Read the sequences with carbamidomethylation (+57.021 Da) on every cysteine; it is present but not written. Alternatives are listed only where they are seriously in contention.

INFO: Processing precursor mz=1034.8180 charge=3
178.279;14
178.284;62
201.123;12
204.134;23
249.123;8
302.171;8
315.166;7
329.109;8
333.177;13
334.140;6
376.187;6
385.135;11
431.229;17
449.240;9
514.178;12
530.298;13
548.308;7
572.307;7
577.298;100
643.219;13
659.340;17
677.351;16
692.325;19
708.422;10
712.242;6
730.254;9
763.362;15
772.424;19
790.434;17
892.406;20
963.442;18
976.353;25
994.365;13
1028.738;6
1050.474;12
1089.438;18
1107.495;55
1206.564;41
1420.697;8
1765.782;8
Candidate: TVTFVELPDGDEESYTIVGSAEADPFEGK, probability 99%
Modifications: none | Molecular formula: C137H204N30O52 | Bond coverage: 17 of 28 | Stretches of unproven order: T1-V2, P8-Y15, T16-I17, P25-F26, G28-K29
What each peak is: 577.298 y5+ | 1107.495 y11+ | 1206.564 y12+ | 204.134 y2+ | 892.406 y8+ | 692.325 y6+ | 772.424 b7-H2O+ | 963.442 y9+ | 659.340 b6-H2O+ | 790.434 b7+ | 431.229 b4-H2O+ | 677.351 b6+ | 763.362 y7+ | 643.219 internal PDGDEE | 333.177 y3+ | 530.298 b5-H2O+ | 201.123 b2+ | 1050.474 y10+ | 514.178 internal PDGDE | 385.135 internal PDGD | 449.240 b4+ | 249.123 internal TF | 1420.697 y14+ | 302.171 b3+ | 1765.782 b16-H2O+ | 315.166 y3-H2O+ | 548.308 b5+ | 376.187 internal FVE | 334.140 internal FEG

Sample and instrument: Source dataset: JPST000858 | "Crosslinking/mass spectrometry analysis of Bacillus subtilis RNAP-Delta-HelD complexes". Peptides were generated by digestion with trypsin. Tandem mass spectra were obtained on Orbitrap Fusion Lumos.